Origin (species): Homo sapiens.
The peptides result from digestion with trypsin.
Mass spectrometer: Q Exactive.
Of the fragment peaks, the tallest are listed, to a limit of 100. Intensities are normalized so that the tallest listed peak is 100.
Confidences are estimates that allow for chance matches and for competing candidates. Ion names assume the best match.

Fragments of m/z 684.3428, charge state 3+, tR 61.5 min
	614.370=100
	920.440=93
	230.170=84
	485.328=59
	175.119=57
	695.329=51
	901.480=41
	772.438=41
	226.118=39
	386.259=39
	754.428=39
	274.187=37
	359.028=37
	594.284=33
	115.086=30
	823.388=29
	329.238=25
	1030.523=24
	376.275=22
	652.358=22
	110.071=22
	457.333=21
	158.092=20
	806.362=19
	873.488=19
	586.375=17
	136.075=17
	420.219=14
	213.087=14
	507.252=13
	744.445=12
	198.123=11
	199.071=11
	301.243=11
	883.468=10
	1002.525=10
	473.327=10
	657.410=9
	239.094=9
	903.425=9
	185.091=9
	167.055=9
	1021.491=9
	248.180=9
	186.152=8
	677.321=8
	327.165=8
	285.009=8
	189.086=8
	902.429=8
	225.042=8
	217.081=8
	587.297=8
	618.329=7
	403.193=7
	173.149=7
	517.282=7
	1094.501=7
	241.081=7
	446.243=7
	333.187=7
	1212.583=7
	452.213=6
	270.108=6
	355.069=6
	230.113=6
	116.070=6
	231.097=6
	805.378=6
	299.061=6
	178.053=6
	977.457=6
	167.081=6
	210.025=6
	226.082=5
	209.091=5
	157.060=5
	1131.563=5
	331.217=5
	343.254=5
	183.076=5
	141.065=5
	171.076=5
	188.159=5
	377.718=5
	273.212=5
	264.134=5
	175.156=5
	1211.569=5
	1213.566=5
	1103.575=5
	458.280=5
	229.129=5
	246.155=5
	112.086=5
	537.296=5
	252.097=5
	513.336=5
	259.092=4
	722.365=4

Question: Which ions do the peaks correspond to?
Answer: 175.119 y1 +R, 246.155 y2 +A, 333.187 y3 +S, 420.219 y4 +S, 507.252 y5 +S, 594.284 y6 +S, 695.329 y7 +T, 823.388 y8 +Q, 920.440 y9 +P, 1021.491 y10 +T, 329.238 b1 +[TMT6plex]-V, 386.259 b2 +G, 485.328 b3 +V, 614.370 b4 +E, 772.438 b6 +AS, 901.480 b7 +E, 1030.523 b8 +E, 1131.563 b9 +T, 158.092 y1-17, 229.129 y2-17, 403.193 y4-17, 677.321 y7-18, 805.378 y8-18, 806.362 y8-17, 902.429 y9-18, 452.213 y9-17^2+, 754.428 b6-18, 883.468 b7-18, 301.243 a1, 457.333 a3, 586.375 a4, 744.445 a6, 873.488 a7, 1002.525 a8, 1103.575 a9, 171.076 internal TS-18, 189.086 internal TS, 198.123 internal PQ-28, 199.071 internal SE-18, 213.087 internal ET-18, 217.081 internal SE, 226.118 internal PQ, 230.113 internal QT, 231.097 internal ET, 241.081 internal EE-18, 259.092 internal EE, 327.165 internal TPQ, 112.086 R-17 immonium, 230.170 intact tag

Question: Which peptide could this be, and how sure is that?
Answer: {"[TMT6plex]-VGVEASEETPQTSSSSAR": "99%"}

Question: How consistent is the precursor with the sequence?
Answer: Calculated m/z: 684.3412; error: +2.3 ppm.

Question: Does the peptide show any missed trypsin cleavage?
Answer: No site was missed.

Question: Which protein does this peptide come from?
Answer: GRB10-interacting GYF protein 2 (GIGYF2, Q6Y7W6), residues 362 to 379.